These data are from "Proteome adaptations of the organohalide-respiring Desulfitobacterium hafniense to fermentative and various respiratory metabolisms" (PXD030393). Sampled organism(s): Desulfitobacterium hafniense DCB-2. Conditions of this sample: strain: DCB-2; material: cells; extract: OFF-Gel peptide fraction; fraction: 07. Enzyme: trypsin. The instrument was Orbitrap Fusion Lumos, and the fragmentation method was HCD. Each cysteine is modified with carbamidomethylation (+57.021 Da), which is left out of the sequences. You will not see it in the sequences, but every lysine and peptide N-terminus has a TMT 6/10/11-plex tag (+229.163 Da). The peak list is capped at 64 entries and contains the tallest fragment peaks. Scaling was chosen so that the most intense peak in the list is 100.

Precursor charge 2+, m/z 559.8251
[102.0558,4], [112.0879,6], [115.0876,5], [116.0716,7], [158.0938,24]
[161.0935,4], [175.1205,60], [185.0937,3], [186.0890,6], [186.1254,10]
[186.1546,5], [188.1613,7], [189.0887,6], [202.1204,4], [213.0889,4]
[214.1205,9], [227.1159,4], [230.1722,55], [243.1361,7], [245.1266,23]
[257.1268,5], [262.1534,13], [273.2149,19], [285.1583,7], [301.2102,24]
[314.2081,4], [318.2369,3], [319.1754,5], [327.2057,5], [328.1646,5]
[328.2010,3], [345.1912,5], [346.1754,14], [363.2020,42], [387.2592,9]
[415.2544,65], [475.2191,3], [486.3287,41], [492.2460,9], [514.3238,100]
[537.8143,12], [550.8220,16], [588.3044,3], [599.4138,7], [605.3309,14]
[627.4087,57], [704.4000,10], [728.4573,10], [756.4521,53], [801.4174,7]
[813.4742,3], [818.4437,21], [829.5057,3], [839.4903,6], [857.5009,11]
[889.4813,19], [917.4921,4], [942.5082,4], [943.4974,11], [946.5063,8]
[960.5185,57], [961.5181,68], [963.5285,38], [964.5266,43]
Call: ANVLETSR
Estimated probability: 99%
PTMs: only the fixed ones
Calculated mass: 1117.6294 Da
Organism: Desulfitobacterium hafniense
Precursor neutral mass: 1117.636 Da
Order not shown by the fragments: none
Peak assignments:
* 102.0558 = E immonium
* 112.0879 = R-17 immonium
* 158.0938 = y1-17
* 161.0935 = int TS-28
* 175.1205 = y1
* 186.1254 = int NV-28
* 189.0887 = int TS
* 214.1205 = int NV
* 230.1722 = tag ion
* 243.1361 = int LE
* 245.1266 = y2-17
* 262.1534 = y2
* 273.2149 = a1
* 301.2102 = b1
* 327.2057 = int NVL
* 345.1912 = y3-18
* 346.1754 = y3-17
* 363.2020 = y3
* 387.2592 = a2
* 415.2544 = b2
* 475.2191 = y4-17
* 486.3287 = a3
* 492.2460 = y4
* 514.3238 = b3
* 550.8220 = parent-18^2+
* 588.3044 = y5-17
* 599.4138 = a4
* 605.3309 = y5
* 627.4087 = b4
* 704.4000 = y6
* 728.4573 = a5
* 756.4521 = b5
* 801.4174 = y7-17
* 818.4437 = y7
* 829.5057 = a6
* 839.4903 = b6-18
* 857.5009 = b6